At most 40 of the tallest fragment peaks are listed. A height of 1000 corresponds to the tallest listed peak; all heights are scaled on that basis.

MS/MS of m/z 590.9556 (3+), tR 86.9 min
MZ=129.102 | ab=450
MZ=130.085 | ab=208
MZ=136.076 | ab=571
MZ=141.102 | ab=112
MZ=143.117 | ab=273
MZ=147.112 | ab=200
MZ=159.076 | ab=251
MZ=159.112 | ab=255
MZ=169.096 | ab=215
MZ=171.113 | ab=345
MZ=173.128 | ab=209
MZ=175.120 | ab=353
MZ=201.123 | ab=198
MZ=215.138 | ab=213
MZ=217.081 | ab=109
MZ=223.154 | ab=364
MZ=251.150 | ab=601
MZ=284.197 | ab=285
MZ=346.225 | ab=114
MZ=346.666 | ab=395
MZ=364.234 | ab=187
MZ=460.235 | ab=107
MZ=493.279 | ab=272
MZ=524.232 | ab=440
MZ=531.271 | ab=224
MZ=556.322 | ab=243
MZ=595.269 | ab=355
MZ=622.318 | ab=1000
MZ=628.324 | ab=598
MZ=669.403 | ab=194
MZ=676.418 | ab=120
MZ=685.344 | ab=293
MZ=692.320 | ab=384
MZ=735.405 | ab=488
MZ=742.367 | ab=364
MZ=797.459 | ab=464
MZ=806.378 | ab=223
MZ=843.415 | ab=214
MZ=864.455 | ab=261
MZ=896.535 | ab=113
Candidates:
1. HILEEIETGGPAAMM[Oxidation]R	0.55
2. HILEEIETGGPAAM[Oxidation]MR	0.45
Same sequence; the site is what is uncertain.
Measured neutral mass: 1769.845 Da
Ion assignments for the leading candidate:
  141.102 internal PA-CO
  159.076 internal TG
  169.096 internal PA
  175.120 y1
  223.154 a2
  251.150 b2
  346.225 b3-H2O
  346.666 y6++
  364.234 b3
  460.235 y4-CH4SO
  493.279 b4
  524.232 y4
  531.271 b10-H2O++
  595.269 y5
  622.318 b5
  628.324 y6-CH4SO
  685.344 y7-CH4SO
  692.320 y6
  735.405 b6
  742.367 y8-CH4SO
  806.378 y8
  843.415 y9-CH4SO
  864.455 b7

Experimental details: The material is from Glycine max. The peptides result from digestion with trypsin. Instrument for these spectra: Q Exactive HF.